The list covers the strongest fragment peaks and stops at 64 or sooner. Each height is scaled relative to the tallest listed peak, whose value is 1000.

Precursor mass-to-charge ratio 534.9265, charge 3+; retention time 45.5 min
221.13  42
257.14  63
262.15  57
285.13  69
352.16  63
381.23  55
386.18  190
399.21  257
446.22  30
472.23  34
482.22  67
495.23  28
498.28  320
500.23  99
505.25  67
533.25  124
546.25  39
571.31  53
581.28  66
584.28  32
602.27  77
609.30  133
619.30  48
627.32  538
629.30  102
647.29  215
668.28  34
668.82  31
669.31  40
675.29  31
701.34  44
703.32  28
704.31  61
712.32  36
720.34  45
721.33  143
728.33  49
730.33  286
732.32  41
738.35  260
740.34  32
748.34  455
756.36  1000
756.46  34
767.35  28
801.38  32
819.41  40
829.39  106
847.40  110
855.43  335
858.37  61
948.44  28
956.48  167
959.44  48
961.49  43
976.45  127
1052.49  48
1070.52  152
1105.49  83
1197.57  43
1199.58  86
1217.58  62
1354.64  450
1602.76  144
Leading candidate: TFHFNTVEEVHSR
Chance of being right: 0.99
Other candidates: -
Modified residues: none
Mass error: -0.6 ppm
Intensity explained: 79%
Cleavages seen: 10 of 12
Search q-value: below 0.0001
Protein's organism: Homo sapiens
Neutral mass: 1601.758 Da
Order not fixed by the main ion series: T1-F2, S12-R13
Fragment ions:
* 221.13 = a2
* 262.15 = y2
* 285.13 = int. FH
* 386.18 = b3
* 399.21 = y3
* 498.28 = y4
* 505.25 = a4
* 533.25 = b4
* 546.25 = int. FHFN
* 609.30 = y10^2+
* 619.30 = a5
* 627.32 = y5
* 647.29 = b5
* 668.82 = y11-H2O^2+
* 669.31 = y11-NH3^2+
* 730.33 = b6-H2O
* 738.35 = y6-H2O
* 748.34 = b6
* 756.36 = y6
* 819.41 = a7
* 829.39 = b7-H2O
* 847.40 = b7
* 855.43 = y7
* 956.48 = y8
* 976.45 = b8
* 1052.49 = y9-H2O
* 1070.52 = y9
* 1105.49 = b9
* 1199.58 = y10-H2O
* 1217.58 = y10
* 1354.64 = y11
* 1602.76 = prec

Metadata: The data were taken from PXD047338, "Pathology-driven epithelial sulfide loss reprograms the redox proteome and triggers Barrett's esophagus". Source organism: Homo sapiens. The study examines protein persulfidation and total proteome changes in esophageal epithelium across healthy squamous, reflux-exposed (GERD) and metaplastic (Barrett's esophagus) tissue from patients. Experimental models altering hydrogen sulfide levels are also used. Experimental condition: material: esophageal biopsy. Digest: trypsin. Instrument of acquisition: timsTOF Pro 2.